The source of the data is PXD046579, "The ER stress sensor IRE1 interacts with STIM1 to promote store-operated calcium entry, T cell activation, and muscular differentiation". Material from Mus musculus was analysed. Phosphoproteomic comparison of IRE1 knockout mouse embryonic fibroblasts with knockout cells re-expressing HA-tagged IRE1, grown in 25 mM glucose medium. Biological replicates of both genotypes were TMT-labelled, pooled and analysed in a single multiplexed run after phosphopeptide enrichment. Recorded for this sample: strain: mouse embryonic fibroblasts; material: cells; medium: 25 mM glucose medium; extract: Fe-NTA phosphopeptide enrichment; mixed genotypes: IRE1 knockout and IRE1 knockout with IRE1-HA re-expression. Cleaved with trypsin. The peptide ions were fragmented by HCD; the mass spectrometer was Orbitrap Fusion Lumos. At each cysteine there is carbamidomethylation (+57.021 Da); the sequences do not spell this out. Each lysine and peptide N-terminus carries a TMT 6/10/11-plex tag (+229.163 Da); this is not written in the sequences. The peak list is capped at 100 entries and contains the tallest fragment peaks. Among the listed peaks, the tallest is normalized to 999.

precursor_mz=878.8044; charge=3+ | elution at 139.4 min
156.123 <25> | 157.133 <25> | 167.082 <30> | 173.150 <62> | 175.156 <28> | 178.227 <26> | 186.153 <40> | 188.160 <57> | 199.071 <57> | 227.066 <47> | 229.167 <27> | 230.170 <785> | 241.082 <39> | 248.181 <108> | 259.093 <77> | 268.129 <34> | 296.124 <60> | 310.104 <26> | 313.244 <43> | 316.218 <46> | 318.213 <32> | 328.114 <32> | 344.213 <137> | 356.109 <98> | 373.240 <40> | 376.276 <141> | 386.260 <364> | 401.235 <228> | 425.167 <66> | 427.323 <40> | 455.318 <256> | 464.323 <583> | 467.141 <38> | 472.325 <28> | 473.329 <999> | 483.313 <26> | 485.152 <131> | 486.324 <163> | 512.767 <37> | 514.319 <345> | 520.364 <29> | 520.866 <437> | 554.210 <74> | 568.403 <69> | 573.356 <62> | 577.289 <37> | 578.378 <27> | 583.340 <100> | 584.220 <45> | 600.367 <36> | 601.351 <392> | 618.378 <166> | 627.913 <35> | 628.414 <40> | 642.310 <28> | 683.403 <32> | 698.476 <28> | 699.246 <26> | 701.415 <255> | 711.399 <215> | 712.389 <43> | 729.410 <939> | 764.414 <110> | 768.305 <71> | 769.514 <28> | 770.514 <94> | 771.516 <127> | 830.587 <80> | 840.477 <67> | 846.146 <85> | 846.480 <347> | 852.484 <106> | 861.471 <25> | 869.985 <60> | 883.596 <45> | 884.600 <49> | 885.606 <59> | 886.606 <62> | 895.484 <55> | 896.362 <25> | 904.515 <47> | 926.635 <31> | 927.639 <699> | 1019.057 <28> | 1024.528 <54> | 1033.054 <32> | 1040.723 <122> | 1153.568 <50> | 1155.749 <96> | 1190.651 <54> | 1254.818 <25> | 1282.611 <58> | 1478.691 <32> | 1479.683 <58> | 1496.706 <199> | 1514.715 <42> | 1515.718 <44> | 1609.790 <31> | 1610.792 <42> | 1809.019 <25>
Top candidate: NGLSQPS(+79.97)EEEVDIPKPK
Estimated confidence: secure, 99%
Could also be: -
Mods: phosphorylation on S7; Chemical formula: C104[13C]12H192N24[15N]3O39P; Calculated mass: 2633.3922 Da; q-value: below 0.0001; Protein: Nucleolar RNA helicase 2 (Ddx21, Q9JIK5); Residues: 186-202; Protein's organism: Mus musculus; Precursor neutral mass: 2633.391 Da; Residues the ladder does not order: P6-E10
Labelled peaks: 230.170 [cleaved tag], 241.082 [internal EE-H2O], 259.093 [internal EE], 316.218 [a_1], 344.213 [b_1], 373.240 [a_2], 376.276 [y_1], 401.235 [b_2], 455.318 [y_2-H2O], 464.323 [y_4(2+)], 473.329 [y_2], 486.324 [a_3], 514.319 [b_3], 520.866 [y_5(2+)], 568.403 [internal IPK], 573.356 [a_4], 578.378 [y_6(2+)], 583.340 [b_4-H2O], 601.351 [b_4], 627.913 [y_7(2+)], 628.414 [y_7(2+) 13C], 701.415 [a_5], 711.399 [b_5-H2O], 712.389 [b_5-NH3], 729.410 [b_5], 830.587 [y_3], 846.146 [prec-H3PO4(3+)], 895.484 [b_7-H3PO4], 904.515 [y_12-H3PO4(2+)], 927.639 [y_4], 1024.528 [b_8-H3PO4], 1040.723 [y_5], 1153.568 [b_9-H3PO4], 1155.749 [y_6], 1254.818 [y_7], 1282.611 [b_10-H3PO4], 1496.706 [b_12-H3PO4], 1609.790 [b_13-H3PO4], 1610.792 [b_13-H3PO4 13C]